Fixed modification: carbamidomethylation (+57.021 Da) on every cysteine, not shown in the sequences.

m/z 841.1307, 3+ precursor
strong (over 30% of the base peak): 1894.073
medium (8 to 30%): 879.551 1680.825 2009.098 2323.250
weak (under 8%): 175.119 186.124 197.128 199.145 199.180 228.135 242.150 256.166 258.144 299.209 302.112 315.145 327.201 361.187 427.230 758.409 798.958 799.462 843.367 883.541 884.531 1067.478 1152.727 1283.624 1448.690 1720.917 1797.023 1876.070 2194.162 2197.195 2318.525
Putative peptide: VVGAWDPTVSVEEIRPQVTALVR
Conf.: fairly high, 90%
Mods: none
Precursor error: +0.1 ppm
Explained intensity: 71%
Protein match: Glutathione peroxidase (JEQ12_000335, A0A6P7E783)
Observed mass: 2520.370 Da
Residues whose order the peaks leave open: T8-V9, S10-E13, I14-R15, P16-V22
Identified fragments:
175.119: y1
199.145: b2
228.135: int(QV)
256.166: b3
299.209: a4
302.112: int(WD)
315.145: int(GAW)
327.201: b4
798.958: y14++
883.541: y8
1152.727: y10
1797.023: y16
1876.070: y17-H2O
1894.073: y17
2009.098: y18
2323.250: y21

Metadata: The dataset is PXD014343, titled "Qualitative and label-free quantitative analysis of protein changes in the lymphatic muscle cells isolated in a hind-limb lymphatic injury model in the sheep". The sample comes from Ovis aries. Recorded for this sample: material: primary lymphatic muscle cells (cultured); medium: DMEM high glucose with 10% fetal bovine serum; pooling: cells pooled from three sheep by leg of origin. The peptides come from proteins digested with trypsin. The mass spectrometer was Q Exactive.